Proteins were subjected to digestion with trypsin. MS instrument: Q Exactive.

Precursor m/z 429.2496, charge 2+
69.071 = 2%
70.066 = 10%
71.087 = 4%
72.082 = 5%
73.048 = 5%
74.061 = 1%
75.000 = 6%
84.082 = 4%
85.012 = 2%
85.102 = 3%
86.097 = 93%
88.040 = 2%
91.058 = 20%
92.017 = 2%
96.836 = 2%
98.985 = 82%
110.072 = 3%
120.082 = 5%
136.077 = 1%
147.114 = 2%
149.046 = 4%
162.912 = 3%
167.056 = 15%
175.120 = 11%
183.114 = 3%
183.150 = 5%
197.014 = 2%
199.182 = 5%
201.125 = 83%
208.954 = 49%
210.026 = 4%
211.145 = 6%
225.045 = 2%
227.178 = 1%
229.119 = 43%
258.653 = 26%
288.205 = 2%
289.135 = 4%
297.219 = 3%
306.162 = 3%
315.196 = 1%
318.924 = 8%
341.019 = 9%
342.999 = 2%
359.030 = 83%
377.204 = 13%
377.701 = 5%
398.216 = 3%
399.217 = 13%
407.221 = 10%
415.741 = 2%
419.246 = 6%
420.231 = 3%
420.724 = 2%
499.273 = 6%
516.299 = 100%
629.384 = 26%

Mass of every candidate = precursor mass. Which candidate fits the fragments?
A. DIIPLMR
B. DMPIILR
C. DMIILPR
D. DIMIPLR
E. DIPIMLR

The answer is A. Matched b and y ions stand at 8 for A, 2 for B, 1 for C, 5 for D and 6 for E.

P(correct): 95%
Ion assignments: 175.120 y_1, 306.162 y_2, 419.246 y_3, 516.299 y_4, 258.653 y_4 2+, 629.384 y_5, 315.196 y_5 2+, 229.119 b_2, 289.135 y_2-NH3, 499.273 y_4-NH3, 88.040 a_1, 201.125 a_2, 183.150 int. IP-CO, 199.182 int. II-CO, 211.145 int. IP, 227.178 int. II, 70.066 imm. P, 86.097 imm. L/I